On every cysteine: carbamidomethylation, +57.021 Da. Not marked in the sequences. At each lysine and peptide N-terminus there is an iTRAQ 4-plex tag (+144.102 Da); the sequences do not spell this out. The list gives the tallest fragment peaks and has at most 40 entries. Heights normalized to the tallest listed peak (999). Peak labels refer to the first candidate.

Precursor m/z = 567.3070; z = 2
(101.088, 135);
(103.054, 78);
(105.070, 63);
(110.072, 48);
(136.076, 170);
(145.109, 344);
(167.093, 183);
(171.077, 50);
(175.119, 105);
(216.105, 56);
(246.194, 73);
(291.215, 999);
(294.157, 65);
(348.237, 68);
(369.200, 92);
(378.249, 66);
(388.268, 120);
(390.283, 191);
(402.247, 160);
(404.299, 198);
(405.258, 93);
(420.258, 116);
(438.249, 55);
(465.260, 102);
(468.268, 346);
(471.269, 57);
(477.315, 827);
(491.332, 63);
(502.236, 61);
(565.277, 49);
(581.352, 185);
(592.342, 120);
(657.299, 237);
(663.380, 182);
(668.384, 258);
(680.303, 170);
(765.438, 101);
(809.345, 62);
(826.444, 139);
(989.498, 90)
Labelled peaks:
291.215: y1 +K
390.283: y2 +V
477.315: y3 +S
592.342: y4 +D
663.380: y5 +A
826.444: y6 +Y
657.299: b4
136.076: immonium Y
145.109: tag ion
Assignment: YYADSVK - 0.99
Modified residues: only the fixed ones; Elemental formula: C47[13C]6H80N10[15N]2O15; Monoisotopic mass: 1132.6008 Da

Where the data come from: organism=Homo sapiens. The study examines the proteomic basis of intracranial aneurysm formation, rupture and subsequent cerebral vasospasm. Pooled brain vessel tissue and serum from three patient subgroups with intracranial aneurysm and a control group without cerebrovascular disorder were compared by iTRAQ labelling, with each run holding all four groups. enzyme=trypsin. Tandem mass spectra were obtained on LTQ Orbitrap by means of HCD fragmentation.